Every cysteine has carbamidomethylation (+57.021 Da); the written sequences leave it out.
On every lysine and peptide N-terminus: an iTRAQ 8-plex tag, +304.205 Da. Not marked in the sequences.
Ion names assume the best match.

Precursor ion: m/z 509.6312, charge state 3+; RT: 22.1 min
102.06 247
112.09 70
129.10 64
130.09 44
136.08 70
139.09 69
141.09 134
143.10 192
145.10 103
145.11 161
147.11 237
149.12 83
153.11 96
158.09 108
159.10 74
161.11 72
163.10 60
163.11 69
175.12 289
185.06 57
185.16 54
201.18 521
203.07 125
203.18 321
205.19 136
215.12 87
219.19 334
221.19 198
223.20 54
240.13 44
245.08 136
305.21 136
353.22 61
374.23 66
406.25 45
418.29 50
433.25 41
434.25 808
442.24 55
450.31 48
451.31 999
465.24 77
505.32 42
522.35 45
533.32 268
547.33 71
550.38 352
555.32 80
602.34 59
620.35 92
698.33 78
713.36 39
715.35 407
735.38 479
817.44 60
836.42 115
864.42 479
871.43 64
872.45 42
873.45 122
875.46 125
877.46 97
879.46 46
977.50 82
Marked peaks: 451.31 = y(1) +K, 550.38 = y(2) +V, 547.33 = y(7)++, 434.25 = b(1) +E, 533.32 = b(2) +V, 620.35 = b(3) +S, 735.38 = b(4) +D, 864.42 = b(5) +E, 977.50 = b(6) +L, 602.34 = b(3)-H2O, 406.25 = a(1), 505.32 = a(2), 836.42 = a(5), 102.06 = Imm-E, 305.21 = whole tag
Candidate: EVSDELVK (prob. 0.99)
Modifications: only the fixed ones
Theoretical neutral mass: 1525.8813 Da
Error: -6.2 ppm
Bond coverage: 7 of 7
Taxon: Microcystis aeruginosa
Observed mass: 1525.872 Da
Order taken from the database: none

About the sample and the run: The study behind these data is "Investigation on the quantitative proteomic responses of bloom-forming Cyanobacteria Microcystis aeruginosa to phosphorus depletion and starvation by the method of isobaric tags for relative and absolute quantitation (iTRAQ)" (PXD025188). The material is from Microcystis aeruginosa. The sample: strain: FACHB-905; material: cells; medium: BG-11 with varied phosphorus; time: 7 days; mixed conditions: phosphorus 5.4 mg/L (2 replicates), 0.054 mg/L (3 replicates), 0 mg/L (3 replicates); fraction: SCX fraction 7. Proteins were cut into peptides with trypsin. Fragmentation by HCD; spectra measured on Q Exactive HF.